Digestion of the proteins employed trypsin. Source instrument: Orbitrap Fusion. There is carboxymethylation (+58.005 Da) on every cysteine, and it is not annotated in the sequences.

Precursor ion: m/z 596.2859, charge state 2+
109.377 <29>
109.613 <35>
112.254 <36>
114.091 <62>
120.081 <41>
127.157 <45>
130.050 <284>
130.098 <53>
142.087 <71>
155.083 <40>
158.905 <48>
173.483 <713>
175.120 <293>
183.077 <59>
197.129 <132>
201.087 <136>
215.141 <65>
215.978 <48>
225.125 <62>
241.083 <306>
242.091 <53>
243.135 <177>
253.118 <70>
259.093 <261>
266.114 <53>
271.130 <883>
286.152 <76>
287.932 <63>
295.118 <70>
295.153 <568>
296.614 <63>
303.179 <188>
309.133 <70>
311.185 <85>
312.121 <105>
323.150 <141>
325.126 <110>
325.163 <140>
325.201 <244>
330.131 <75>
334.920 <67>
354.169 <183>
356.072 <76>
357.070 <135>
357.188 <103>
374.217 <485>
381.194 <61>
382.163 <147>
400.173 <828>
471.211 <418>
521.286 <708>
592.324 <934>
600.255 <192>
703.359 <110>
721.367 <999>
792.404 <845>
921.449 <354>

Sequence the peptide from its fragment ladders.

A neutral mass of 1190.557 Da follows from the precursor at m/z 596.2859 with charge 2+.

y ladder (C-terminus first), start = water + proton (19.018):
y1 175.120: +156.102 = R
y2 303.179: +128.059 = Q
y3 374.217: +71.038 = A
y4 521.286: +147.069 = F
y5 592.324: +71.038 = A
y6 721.367: +129.043 = E
y7 792.404: +71.037 = A
y8 921.449: +129.045 = E
Between the last y ion and the whole peptide (MH+): 270.12 = a stretch of undetermined residues

b ions read from the N-terminal end; the starting point is a proton (1.007):
b1 142.087: +141.080 = L/I with the terminal +27.99
b2 271.130: +129.043 = E
b3 400.173: +129.043 = E
b4 471.211: +71.038 = A
b5 600.255: +129.044 = E

Sequence matched: (fo)-LEEAEAFAQR (theoretical mass 1190.557 Da). Caveat: nothing in these steps tells L from I.

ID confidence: 0.90
Peak annotations: 175.120: y1 +R, 303.179: y2 +Q, 374.217: y3 +A, 521.286: y4 +F, 592.324: y5 +A, 721.367: y6 +E, 792.404: y7 +A, 921.449: y8 +E, 142.087: b1 +(fo)-L, 271.130: b2 +E, 400.173: b3 +E, 471.211: b4 +A, 600.255: b5 +E, 286.152: y2-NH3, 357.188: y3-NH3, 703.359: y6-H2O, 253.118: b2-H2O, 382.163: b3-H2O, 114.091: a1, 243.135: a2, 183.077: internal-EA-H2O, 201.087: internal-EA, 241.083: internal-EE-H2O, 259.093: internal-EE, 312.121: internal-EEA-H2O, 330.131: internal-EEA, 120.081: imm F